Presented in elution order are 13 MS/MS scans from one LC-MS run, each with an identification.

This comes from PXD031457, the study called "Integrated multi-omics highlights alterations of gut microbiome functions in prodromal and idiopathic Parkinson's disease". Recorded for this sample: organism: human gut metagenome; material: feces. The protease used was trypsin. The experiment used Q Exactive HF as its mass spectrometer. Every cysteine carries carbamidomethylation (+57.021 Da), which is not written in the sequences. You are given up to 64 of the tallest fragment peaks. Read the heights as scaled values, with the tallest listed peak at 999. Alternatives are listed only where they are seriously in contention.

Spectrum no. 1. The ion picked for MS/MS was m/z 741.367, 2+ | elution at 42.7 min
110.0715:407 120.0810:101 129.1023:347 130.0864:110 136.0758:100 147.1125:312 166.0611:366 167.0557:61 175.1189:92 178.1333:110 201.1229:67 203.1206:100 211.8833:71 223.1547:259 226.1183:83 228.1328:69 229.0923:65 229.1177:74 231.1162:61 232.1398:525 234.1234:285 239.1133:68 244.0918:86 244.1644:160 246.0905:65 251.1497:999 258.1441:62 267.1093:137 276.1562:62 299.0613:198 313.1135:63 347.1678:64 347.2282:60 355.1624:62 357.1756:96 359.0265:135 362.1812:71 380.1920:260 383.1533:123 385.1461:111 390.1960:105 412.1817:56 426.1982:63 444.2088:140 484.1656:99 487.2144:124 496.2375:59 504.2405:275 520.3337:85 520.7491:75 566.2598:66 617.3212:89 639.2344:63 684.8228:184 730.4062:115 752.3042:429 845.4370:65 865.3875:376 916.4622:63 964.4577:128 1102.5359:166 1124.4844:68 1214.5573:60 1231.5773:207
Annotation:
147.11  y(1)
276.16  y(2)
390.20  y(3)
504.24  y(4)
617.32  y(5)
730.41  y(6)
845.44  y(7)
916.46  y(8)
1102.54  y(10)
1231.58  y(11)
684.82  y(12)++
251.15  b(2)
380.19  b(3)
566.26  b(5)
129.10  y(1)-H2O
130.09  y(1)-NH3
258.14  y(2)-H2O
487.21  y(4)-NH3
1214.56  y(11)-NH3
362.18  b(3)-H2O
223.15  a(2)
201.12  internal DL-CO
228.13  internal IN
229.09  internal NN
229.12  internal DL
239.11  internal HE-CO
244.09  internal NE
267.11  internal HE
110.07  immonium H
Candidate: LHEGEADLINNEK 0.99
Formula: C62H100N18O24

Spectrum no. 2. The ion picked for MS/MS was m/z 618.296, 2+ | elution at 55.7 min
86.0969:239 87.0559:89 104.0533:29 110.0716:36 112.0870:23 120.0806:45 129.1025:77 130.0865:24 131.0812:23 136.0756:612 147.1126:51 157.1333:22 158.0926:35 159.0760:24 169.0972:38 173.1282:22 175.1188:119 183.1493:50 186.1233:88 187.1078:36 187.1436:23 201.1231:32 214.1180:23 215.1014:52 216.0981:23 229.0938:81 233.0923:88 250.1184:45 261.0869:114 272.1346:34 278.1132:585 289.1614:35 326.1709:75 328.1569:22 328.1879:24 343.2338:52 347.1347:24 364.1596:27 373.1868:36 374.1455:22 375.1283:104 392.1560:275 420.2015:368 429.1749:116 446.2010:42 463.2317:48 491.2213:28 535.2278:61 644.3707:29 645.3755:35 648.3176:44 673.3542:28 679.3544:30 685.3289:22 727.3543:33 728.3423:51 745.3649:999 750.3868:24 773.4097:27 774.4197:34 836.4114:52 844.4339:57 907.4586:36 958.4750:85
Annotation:
175.12  y(1)
289.16  y(3)
420.20  y(4)
535.23  y(5)
648.32  y(6)
745.36  y(7)
373.19  y(7)++
844.43  y(8)
958.48  y(9)
278.11  b(2)
392.16  b(3)
491.22  b(4)
158.09  y(1)-NH3
272.13  y(3)-NH3
727.35  y(7)-H2O
728.34  y(7)-NH3
261.09  b(2)-NH3
374.15  b(3)-H2O
375.13  b(3)-NH3
250.12  a(2)
364.16  a(3)
463.23  a(4)
186.12  internal NV-CO
214.12  internal NV
229.09  internal NN
326.17  internal PID
86.10  immonium L/I
87.06  immonium N
104.05  immonium M
112.09  immonium R-NH3
136.08  immonium Y
Candidate: YNNVPIDMGGR 0.99
Formula: C52H82N16O17S

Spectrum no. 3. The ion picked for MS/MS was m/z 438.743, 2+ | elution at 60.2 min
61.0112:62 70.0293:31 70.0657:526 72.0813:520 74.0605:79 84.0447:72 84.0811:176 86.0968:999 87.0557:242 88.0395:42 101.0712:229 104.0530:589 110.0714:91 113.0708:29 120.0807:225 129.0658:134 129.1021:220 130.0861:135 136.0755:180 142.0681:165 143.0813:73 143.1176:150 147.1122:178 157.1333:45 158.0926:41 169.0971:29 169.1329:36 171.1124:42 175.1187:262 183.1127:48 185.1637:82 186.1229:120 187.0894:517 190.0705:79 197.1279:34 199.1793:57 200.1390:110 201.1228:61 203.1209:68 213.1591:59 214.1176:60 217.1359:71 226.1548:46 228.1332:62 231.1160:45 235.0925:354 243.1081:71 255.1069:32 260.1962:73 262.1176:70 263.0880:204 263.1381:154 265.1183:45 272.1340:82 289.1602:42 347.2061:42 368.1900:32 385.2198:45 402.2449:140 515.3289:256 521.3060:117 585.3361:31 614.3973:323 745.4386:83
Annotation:
175.12  y(1)
289.16  y(2)
402.24  y(3)
515.33  y(4)
614.40  y(5)
745.44  y(6)
263.09  b(2)
158.09  y(1)-NH3
272.13  y(2)-NH3
385.22  y(3)-NH3
235.09  a(2)
185.16  internal VI-CO
200.14  internal LN-CO
203.12  internal MV-CO
213.16  internal VI
228.13  internal LN
231.12  internal MV
72.08  immonium V
86.10  immonium L/I
87.06  immonium N
104.05  immonium M
Candidate: MMVILNR 0.99
Formula: C37H69N11O9S2

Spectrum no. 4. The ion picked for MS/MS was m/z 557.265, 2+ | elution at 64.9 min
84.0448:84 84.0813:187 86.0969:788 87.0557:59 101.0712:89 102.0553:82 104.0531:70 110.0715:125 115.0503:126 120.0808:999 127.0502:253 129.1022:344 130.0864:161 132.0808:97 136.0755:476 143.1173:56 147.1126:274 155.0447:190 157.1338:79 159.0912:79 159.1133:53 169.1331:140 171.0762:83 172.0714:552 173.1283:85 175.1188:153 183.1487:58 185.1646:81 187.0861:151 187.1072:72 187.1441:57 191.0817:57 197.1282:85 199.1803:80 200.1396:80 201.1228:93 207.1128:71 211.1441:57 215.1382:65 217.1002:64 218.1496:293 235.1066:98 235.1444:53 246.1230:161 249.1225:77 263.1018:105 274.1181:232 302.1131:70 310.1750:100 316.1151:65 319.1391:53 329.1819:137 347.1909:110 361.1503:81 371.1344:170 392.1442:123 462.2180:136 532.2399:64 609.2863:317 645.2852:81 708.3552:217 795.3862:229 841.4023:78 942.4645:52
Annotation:
147.11  y(1)
218.15  y(2)
347.19  y(3)
462.22  y(4)
609.29  y(5)
708.36  y(6)
795.39  y(7)
172.07  b(2)
319.14  b(3)
129.10  y(1)-H2O
130.09  y(1)-NH3
200.14  y(2)-H2O
201.12  y(2)-NH3
329.18  y(3)-H2O
155.04  b(2)-NH3
302.11  b(3)-NH3
316.12  internal DEA
392.14  internal FDE
84.04  immonium E-H2O
84.08  immonium K-NH3
87.06  immonium N
102.06  immonium E
120.08  immonium F
Candidate: GNFSVFDEAK 0.99
Formula: C50H72N12O17

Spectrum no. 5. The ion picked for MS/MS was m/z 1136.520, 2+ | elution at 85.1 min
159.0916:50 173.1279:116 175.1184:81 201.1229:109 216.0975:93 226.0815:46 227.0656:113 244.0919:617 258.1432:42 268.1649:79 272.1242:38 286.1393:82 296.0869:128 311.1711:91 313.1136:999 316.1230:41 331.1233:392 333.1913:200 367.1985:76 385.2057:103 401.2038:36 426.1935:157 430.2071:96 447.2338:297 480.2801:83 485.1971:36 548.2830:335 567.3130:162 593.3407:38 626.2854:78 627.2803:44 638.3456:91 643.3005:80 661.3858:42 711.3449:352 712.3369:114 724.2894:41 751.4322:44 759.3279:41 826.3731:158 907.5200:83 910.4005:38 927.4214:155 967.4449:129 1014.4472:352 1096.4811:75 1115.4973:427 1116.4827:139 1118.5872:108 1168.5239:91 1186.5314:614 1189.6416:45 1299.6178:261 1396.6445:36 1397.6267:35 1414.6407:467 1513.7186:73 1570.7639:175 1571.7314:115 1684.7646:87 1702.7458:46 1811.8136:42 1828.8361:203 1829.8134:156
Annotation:
333.19  y(2)
447.23  y(3)
548.28  y(4)
711.34  y(5)
826.37  y(6)
927.42  y(7)
1014.45  y(8)
1115.50  y(9)
1186.53  y(10)
1299.62  y(11)
1414.64  y(12)
1513.72  y(13)
1684.76  y(15)
1828.84  y(17)
244.09  b(2)
331.12  b(3)
759.33  b(8)
430.21  y(3)-NH3
910.40  y(7)-NH3
1168.52  y(10)-H2O
1396.64  y(12)-H2O
1397.63  y(12)-NH3
1811.81  y(17)-NH3
226.08  b(2)-H2O
227.07  b(2)-NH3
313.11  b(3)-H2O
426.19  b(4)-H2O
216.10  a(2)
173.13  internal SI-CO
201.12  internal SI
258.14  internal SIG
272.12  internal GVD
316.12  internal GSNG
385.21  internal GVDI
401.20  internal DIAT
159.09  immonium W
Candidate: DQSIGSNGVDIATSTDYTNWK 0.99
Formula: C96H146N26O38

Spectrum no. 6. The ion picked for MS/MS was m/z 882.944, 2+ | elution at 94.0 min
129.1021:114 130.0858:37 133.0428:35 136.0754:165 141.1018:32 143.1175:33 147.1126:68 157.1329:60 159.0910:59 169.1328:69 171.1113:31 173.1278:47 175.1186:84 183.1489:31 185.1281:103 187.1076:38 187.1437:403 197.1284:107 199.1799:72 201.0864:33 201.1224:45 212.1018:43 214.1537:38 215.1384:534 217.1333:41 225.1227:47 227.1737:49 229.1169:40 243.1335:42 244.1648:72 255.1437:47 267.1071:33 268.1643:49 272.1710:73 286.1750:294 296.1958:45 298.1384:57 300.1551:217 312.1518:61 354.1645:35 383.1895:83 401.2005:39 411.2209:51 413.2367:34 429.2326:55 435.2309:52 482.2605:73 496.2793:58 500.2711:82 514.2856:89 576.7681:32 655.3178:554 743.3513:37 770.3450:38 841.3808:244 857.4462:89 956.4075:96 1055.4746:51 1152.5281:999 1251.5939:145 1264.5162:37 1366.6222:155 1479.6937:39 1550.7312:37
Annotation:
175.12  y(1)
272.17  y(2)
435.23  y(3)
655.32  y(5)
770.35  y(6)
841.38  y(7)
956.41  y(8)
1055.47  y(9)
1152.53  y(10)
576.77  y(10)++
1251.59  y(11)
1366.62  y(12)
1479.69  y(13)
1550.73  y(14)
215.14  b(2)
286.18  b(3)
514.29  b(5)
255.14  y(2)-NH3
197.13  b(2)-H2O
268.16  b(3)-H2O
496.28  b(5)-H2O
187.14  a(2)
157.13  internal LA-CO
185.13  internal LA
201.12  internal LD-CO
229.12  internal LD
296.20  internal VPV
300.16  internal ALD
312.15  internal DVP
383.19  internal PVDA
411.22  internal DVPV
413.24  internal LALD
136.08  immonium Y
Candidate: TLALDVPVDADGYYPR 0.99
Formula: C80H121N19O26

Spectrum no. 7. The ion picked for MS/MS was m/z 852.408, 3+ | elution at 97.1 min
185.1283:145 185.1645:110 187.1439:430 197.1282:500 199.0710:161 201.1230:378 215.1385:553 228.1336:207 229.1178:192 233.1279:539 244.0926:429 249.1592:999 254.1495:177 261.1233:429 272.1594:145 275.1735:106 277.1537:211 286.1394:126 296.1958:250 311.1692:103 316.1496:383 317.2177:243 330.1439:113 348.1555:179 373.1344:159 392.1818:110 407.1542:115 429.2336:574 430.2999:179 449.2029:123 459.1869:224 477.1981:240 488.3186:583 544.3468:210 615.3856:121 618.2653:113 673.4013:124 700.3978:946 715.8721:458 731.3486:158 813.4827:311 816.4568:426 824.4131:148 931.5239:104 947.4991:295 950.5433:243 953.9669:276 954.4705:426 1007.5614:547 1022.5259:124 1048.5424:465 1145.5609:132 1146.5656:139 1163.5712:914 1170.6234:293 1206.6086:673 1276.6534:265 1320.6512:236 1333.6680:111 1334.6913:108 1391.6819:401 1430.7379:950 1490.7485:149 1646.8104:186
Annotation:
488.32  y(4)
700.40  y(6)
813.48  y(7)
950.54  y(8)
1007.56  y(9)
1170.62  y(10)
1430.74  y(12)
715.87  y(12)++
1646.81  y(14)
953.97  y(16)++
277.15  b(2)
392.18  b(3)
449.20  b(4)
249.16  a(2)
244.09  internal DGA
286.14  internal LDG
316.15  internal DSI
330.14  internal PYS-H2O
348.16  internal PYS
373.13  internal DGAE
429.23  internal DSII
477.20  internal EPYS
618.27  internal PYYGH
731.35  internal PYYGHL
954.47  y(16)++ isotope
Candidate: YLDGAEPYSEPYYGHLPDSIIR 0.99
Formula: C118H167N27O37

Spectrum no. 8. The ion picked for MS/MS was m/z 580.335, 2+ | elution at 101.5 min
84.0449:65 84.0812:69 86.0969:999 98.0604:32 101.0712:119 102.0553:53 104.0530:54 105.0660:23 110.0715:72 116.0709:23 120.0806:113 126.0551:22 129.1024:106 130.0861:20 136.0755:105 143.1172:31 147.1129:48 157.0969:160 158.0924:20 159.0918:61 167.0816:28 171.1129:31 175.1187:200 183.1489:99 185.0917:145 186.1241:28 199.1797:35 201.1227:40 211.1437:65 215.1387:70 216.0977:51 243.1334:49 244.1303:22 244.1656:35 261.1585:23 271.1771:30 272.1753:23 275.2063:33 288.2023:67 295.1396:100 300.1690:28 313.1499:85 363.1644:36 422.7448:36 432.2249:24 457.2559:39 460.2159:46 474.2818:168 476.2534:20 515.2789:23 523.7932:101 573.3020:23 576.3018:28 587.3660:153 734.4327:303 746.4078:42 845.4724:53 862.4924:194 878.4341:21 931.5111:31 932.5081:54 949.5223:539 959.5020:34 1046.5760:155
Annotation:
175.12  y(1)
288.20  y(2)
474.28  y(3)
587.37  y(4)
734.43  y(5)
862.49  y(6)
949.52  y(7)
1046.58  y(8)
523.79  y(8)++
211.14  b(2)
573.30  b(5)
158.09  y(1)-NH3
271.18  y(2)-NH3
457.26  y(3)-NH3
845.47  y(6)-NH3
931.51  y(7)-H2O
515.28  y(8)-NH3++
183.15  a(2)
157.10  internal PS-CO
167.08  internal PS-H2O
185.09  internal PS
216.10  internal SQ
261.16  internal FL
272.18  internal LW-CO
295.14  internal PSQ-H2O
300.17  internal LW
313.15  internal PSQ
363.16  internal SQF
460.22  internal PSQF
84.04  immonium Q-NH3
86.10  immonium L/I
101.07  immonium Q
120.08  immonium F
159.09  immonium W
Candidate: IPSQFLWIR 0.99
Formula: C57H86N14O12

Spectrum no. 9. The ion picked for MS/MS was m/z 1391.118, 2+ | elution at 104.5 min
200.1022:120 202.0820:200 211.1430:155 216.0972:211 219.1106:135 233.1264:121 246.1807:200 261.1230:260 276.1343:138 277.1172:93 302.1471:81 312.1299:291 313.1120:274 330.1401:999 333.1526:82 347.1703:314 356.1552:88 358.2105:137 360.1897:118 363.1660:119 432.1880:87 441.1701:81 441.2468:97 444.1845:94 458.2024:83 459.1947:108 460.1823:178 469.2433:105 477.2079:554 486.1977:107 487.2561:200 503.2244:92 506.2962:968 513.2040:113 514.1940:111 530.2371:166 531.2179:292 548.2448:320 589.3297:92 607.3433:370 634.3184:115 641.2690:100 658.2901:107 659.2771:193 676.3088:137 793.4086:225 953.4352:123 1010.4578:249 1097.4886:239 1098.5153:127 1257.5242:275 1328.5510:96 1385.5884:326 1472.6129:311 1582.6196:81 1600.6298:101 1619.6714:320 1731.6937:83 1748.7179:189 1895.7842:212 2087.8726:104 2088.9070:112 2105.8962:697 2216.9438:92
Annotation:
246.18  y(2)
506.30  y(4)
607.34  y(5)
793.41  y(7)
953.44  y(8)
1010.46  y(9)
1097.49  y(10)
1257.52  y(11)
1328.55  y(12)
1385.59  y(13)
1472.61  y(14)
1619.67  y(15)
1748.72  y(16)
1895.78  y(17)
202.08  b(2)
330.14  b(3)
477.21  b(4)
548.24  b(5)
676.31  b(6)
589.33  y(5)-H2O
1731.69  y(16)-NH3
2088.91  y(19)-NH3
2216.94  y(20)-NH3
312.13  b(3)-H2O
313.11  b(3)-NH3
459.19  b(4)-H2O
460.18  b(4)-NH3
530.24  b(5)-H2O
531.22  b(5)-NH3
658.29  b(6)-H2O
659.28  b(6)-NH3
302.15  a(3)
200.10  internal AQ
211.14  internal PL
216.10  internal SQ
219.11  internal FA
233.13  internal PY-CO
261.12  internal PY
276.13  internal QF
277.12  internal FE
347.17  internal QFA
358.21  internal PLF
360.19  internal PYV
363.17  internal SQF
487.26  internal PLFE
634.32  internal PLFEF
Candidate: NSQFAQPLFEFSGACSGCGETPYVK 0.99
Formula: C122H177N31O40S2

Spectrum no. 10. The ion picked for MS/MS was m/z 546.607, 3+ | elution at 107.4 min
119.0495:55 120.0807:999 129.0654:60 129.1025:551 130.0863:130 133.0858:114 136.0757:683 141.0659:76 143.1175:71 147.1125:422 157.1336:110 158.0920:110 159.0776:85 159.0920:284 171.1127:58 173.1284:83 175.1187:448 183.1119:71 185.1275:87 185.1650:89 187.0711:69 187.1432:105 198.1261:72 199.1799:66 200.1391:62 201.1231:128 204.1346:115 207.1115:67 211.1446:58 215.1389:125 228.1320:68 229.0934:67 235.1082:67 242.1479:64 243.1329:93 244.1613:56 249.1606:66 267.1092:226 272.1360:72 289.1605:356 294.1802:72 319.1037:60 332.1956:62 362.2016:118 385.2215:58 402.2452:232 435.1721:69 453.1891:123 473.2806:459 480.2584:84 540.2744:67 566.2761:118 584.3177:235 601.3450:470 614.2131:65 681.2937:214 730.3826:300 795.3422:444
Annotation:
175.12  y(1)
289.16  y(3)
402.25  y(4)
473.28  y(5)
601.35  y(6)
730.38  y(7)
267.11  b(2)
453.19  b(3)
566.28  b(4)
681.29  b(5)
795.34  b(6)
158.09  y(1)-NH3
272.14  y(3)-NH3
385.22  y(4)-NH3
584.32  y(6)-NH3
435.17  b(3)-H2O
143.12  internal LG-CO
157.13  internal AL-CO
171.11  internal LG
185.13  internal AL
200.14  internal NL-CO
215.14  internal LE-CO
228.13  internal NL
242.15  internal ALG
243.13  internal LE
159.09  immonium W
Candidate: HEWLDNLEQALGGR 0.99
Formula: C71H108N22O23

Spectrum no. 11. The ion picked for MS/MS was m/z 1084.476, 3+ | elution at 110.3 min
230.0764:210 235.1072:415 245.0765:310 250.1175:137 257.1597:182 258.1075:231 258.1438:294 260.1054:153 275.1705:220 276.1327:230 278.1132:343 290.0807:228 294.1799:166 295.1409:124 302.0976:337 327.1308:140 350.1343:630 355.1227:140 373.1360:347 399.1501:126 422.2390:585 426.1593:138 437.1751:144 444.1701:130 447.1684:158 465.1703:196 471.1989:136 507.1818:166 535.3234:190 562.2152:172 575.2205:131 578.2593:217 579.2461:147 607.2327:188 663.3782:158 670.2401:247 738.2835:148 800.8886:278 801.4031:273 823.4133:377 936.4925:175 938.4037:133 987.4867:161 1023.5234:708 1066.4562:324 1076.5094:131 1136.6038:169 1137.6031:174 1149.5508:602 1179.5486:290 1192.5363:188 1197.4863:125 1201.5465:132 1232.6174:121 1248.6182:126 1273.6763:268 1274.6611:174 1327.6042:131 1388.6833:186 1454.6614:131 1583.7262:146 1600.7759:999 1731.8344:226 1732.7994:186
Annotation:
275.17  y(2)
422.24  y(3)
535.32  y(4)
663.38  y(6)
823.41  y(7)
936.49  y(8)
1023.52  y(9)
1136.60  y(10)
1273.68  y(11)
1388.68  y(12)
1600.78  y(14)
800.89  y(14)++
1731.83  y(15)
235.11  b(2)
350.13  b(3)
607.23  b(6)
738.28  b(7)
257.16  y(2)-H2O
258.14  y(2)-NH3
1583.73  y(14)-NH3
1192.54  y(20)-NH3++
230.08  internal DN
245.08  internal DE
250.12  internal NY-CO
258.11  internal EGA
260.11  internal GAM
276.13  internal FQ
278.11  internal NY
302.10  internal DEG
373.14  internal ADEG
465.17  internal PDDH
507.18  internal DNYN
578.26  internal PDDHI
1137.60  y(10) isotope
Candidate: YADEGAMIDNYNYMPDDHISLCGAIFQK 0.99
Formula: C142H207N35O47S3

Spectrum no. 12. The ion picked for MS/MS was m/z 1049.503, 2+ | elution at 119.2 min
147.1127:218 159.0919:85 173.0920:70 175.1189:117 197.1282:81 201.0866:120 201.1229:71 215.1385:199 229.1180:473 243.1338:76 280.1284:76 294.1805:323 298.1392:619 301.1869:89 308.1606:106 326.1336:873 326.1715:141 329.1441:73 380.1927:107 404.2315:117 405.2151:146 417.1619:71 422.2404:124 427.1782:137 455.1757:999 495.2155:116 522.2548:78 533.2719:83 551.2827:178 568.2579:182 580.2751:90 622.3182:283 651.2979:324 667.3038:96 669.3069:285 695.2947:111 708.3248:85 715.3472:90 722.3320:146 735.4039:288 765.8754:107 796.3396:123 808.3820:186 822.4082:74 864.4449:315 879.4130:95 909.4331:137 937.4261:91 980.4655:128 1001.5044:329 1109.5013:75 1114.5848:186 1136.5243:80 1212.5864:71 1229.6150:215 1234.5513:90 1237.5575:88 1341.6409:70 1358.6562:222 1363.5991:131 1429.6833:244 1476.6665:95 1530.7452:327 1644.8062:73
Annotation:
147.11  y(1)
294.18  y(2)
422.24  y(3)
551.28  y(4)
622.32  y(5)
735.40  y(6)
864.44  y(7)
1001.50  y(8)
1114.58  y(9)
1229.62  y(10)
1358.66  y(11)
1429.68  y(12)
715.35  y(12)++
1530.75  y(13)
765.88  y(13)++
822.41  y(14)++
326.13  b(3)
455.18  b(4)
568.26  b(5)
669.31  b(6)
1234.55  b(11)
1363.60  b(12)
1476.67  b(13)
404.23  y(3)-H2O
405.22  y(3)-NH3
533.27  y(4)-H2O
1212.59  y(10)-NH3
1341.64  y(11)-NH3
651.30  b(6)-H2O
722.33  b(7)-H2O
298.14  a(3)
427.18  a(4)
173.09  internal TA
197.13  internal LT-H2O
201.09  internal AE
201.12  internal VE-CO
215.14  internal LT
229.12  internal VE
243.13  internal EL
329.14  internal AEQ
380.19  internal LHE
417.16  internal TAED
495.22  internal EDLH
Candidate: [Gln->pyro-Glu]-QDVELTAEDLHELAEQFK 0.99
Formula: C92H140N22O34

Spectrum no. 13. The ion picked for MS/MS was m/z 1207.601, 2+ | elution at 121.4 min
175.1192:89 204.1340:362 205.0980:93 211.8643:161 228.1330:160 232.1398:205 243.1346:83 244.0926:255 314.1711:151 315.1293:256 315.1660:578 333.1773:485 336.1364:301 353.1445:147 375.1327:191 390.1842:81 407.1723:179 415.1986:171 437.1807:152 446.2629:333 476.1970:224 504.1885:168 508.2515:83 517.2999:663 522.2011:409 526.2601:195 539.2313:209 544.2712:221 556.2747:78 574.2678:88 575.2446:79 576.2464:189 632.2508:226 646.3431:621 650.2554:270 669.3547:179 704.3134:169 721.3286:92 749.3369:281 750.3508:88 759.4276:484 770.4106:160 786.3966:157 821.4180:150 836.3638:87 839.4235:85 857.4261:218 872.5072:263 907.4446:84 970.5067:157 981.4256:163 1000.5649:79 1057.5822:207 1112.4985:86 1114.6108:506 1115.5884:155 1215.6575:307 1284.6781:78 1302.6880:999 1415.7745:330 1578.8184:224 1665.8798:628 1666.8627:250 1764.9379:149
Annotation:
204.13  y(2)
333.18  y(3)
446.26  y(4)
517.30  y(5)
646.34  y(6)
759.43  y(7)
872.51  y(8)
1000.56  y(10)
1057.58  y(11)
1114.61  y(12)
1215.66  y(13)
1302.69  y(14)
1415.77  y(15)
1578.82  y(16)
1665.88  y(17)
1764.94  y(18)
205.10  b(2)
336.14  b(3)
407.17  b(4)
522.20  b(5)
650.26  b(6)
749.34  b(7)
836.36  b(8)
1112.50  b(10)
315.17  y(3)-H2O
1284.68  y(14)-H2O
504.19  b(5)-H2O
632.25  b(6)-H2O
981.43  b(9)-H2O
721.33  a(7)
228.13  internal QV
243.13  internal LE
244.09  internal DQ
314.17  internal LEA
315.13  internal ADQ
375.13  internal GMAD
Candidate: FGMADQVSYISTGGGALLEAIEGK 0.99
Formula: C106H168N26O36S